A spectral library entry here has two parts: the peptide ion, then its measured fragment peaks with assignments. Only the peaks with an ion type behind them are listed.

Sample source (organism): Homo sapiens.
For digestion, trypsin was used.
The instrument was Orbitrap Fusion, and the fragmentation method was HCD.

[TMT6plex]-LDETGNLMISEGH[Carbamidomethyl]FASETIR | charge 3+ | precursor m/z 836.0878
120.081 248 immonium F
158.093 65 y1-17
172.072 99 internal GN
175.119 479 y1
224.114 99 internal GH[Carbamidomethyl]-28
230.170 860 tag ion
252.109 123 internal GH[Carbamidomethyl]
271.177 56 y2-17
288.203 81 y2
343.251 133 b1
389.251 140 y3
458.282 195 b2
509.257 88 y8^2
537.770 71 y9^2
587.326 143 b3
605.323 125 y5
645.810 78 y11^2
676.360 298 y6
688.377 299 b4
717.397 75 a5
745.392 258 b5
823.432 459 y7
830.424 73 precursor-17^3
831.440 157 a6
842.421 67 b13^2
859.434 999 b6
944.519 160 a7
972.521 558 b7
1017.506 116 y8
1074.531 283 y9
1103.555 343 b8
1203.574 109 y10
1216.638 81 b9
1290.600 420 y11
1403.697 194 y12
1489.735 93 b12
1534.730 78 y13
Confidence: 90%

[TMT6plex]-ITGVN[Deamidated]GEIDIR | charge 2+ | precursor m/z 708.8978
158.092 58 y1-17
175.118 329 y1
201.123 43 internal ID-28
229.118 38 internal ID
230.169 620 tag ion
271.176 72 y2-17
288.202 999 y2
302.096 27 internal N[Deamidated]GE
315.258 154 a1
343.253 183 b1
386.202 23 y3-17
415.181 19 internal N[Deamidated]GEI
444.302 61 b2
473.325 58 a3
501.323 119 b3
516.311 33 y4
572.394 62 a4
600.390 96 b4
702.375 254 y6
715.417 169 b5
772.442 45 b6
817.403 82 y7
901.480 96 b7
973.483 30 y9
1074.536 68 y10
1129.590 162 b9
Confidence: 99%

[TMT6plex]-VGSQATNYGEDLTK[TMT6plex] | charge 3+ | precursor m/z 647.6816
136.075 964 immonium Y
187.071 95 internal GE
216.098 77 internal SQ
221.092 68 internal YG
230.170 999 tag ion
245.078 58 internal ED
301.242 76 a1
302.098 107 internal GED
329.239 107 b1
376.275 804 y1
386.261 91 b2
445.298 59 a3
455.284 59 b3-18
473.290 237 b3
477.322 940 y2
573.355 78 a4
590.406 364 y3
601.351 513 b4
626.818 63 y9-17^2
644.390 95 a5
672.385 411 b5
705.436 288 y4
755.424 133 b6-18
773.430 201 b6
816.474 65 y5-18
834.479 101 y5
873.497 61 y6-18
887.480 477 b7
891.492 285 y6
1351.638 63 b11
Confidence: 99%